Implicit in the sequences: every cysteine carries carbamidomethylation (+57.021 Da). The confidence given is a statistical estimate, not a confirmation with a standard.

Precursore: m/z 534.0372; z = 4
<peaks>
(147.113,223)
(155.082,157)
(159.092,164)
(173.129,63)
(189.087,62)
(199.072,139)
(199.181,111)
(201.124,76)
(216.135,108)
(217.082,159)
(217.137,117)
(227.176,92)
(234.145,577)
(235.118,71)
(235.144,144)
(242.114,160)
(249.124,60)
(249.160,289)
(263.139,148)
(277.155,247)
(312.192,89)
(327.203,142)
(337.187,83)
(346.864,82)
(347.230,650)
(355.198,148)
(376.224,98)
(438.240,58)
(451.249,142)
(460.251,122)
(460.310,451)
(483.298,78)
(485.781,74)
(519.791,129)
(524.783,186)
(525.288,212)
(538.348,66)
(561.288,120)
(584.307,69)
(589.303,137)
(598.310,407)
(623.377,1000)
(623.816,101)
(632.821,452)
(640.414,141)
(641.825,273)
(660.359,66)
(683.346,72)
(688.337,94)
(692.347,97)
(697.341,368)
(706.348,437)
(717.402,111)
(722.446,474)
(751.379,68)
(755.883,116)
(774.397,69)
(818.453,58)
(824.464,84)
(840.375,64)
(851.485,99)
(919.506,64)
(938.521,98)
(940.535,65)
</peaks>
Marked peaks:
147.113 y1
234.145 y2
347.230 y3
460.310 y4
623.377 y5
312.192 y5^2+
722.446 y6
851.485 y7
938.521 y8
660.359 y17^3+
155.082 b2
242.114 b3
355.198 b4
483.298 b5
717.402 b7
818.453 b8
919.506 b9
460.251 b9^2+
598.310 b11^2+
641.825 b12^2+
706.348 b13^2+
755.883 b14^2+
216.135 y2-H2O
337.187 b4-H2O
451.249 b9-H2O^2+
524.783 b10-H2O^2+
589.303 b11-H2O^2+
632.821 b12-H2O^2+
697.341 b13-H2O^2+
327.203 a4
173.129 int(SI-CO)
189.087 int(ES-CO)
199.072 int(ES-H2O)
199.181 int(IL-CO)
201.124 int(SI)
217.082 int(ES)
227.176 int(IL)
235.118 int(PH)
235.144 int(VY-CO)
249.124 int(TF)
249.160 int(YI-CO)
263.139 int(VY)
277.155 int(YI)
376.224 int(VYI)
525.288 b10-H2O^2+ isotope
Hits: {"PGSIKPHTTFESEVYILSK": "confident"}
Formula: C98H153N23O30
Monoisotopic mass: 2132.1154 Da

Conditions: The sample was taken from Photorhabdus laumondii. The proteins underwent trypsin digestion. Mass spectrometer used: Q Exactive.